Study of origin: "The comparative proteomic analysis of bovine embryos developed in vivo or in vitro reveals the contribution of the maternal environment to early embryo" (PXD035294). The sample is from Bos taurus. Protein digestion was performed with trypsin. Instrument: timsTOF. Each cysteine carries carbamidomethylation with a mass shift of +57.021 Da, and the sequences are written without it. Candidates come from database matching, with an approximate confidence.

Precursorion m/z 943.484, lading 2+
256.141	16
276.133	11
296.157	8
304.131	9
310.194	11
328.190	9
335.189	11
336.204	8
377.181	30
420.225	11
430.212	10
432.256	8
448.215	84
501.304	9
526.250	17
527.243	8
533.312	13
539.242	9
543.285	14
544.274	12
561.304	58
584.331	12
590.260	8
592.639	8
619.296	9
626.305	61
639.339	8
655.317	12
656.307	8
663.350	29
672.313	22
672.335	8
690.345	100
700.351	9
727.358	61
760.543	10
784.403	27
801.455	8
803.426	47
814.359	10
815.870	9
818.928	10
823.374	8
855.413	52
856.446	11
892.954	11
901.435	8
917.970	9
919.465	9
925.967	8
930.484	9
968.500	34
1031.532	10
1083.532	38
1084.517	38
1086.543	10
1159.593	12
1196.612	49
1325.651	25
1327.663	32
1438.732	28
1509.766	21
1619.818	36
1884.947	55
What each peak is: 335.19 y3 +STK; 626.31 y5 +QY; 727.36 y6 +T; 855.41 y7 +Q; 968.50 y8 +L; 1083.53 y9 +D; 1196.61 y10 +I; 1325.65 y11 +E; 1438.73 y12 +L; 1509.77 y13 +A; 892.95 y15^2 +FQ; 377.18 b3 +TFQ; 448.22 b4 +A; 561.30 b5 +L; 690.35 b6 +E; 803.43 b7 +I; 1031.53 b9 +DL; 1159.59 b10 +Q; 1619.82 y14-H2O; 430.21 b4-H2O; 543.29 b5-H2O; 544.27 b5-NH3; 672.34 b6-H2O; 901.44 b8-NH3; 420.23 a4; 276.13 internal-FQ
Ranking:
1) TFQALEIDLQTQYSTK (secure)
PTMs: none; Calculated mass: 1884.9469 Da; Intensity explained: 62%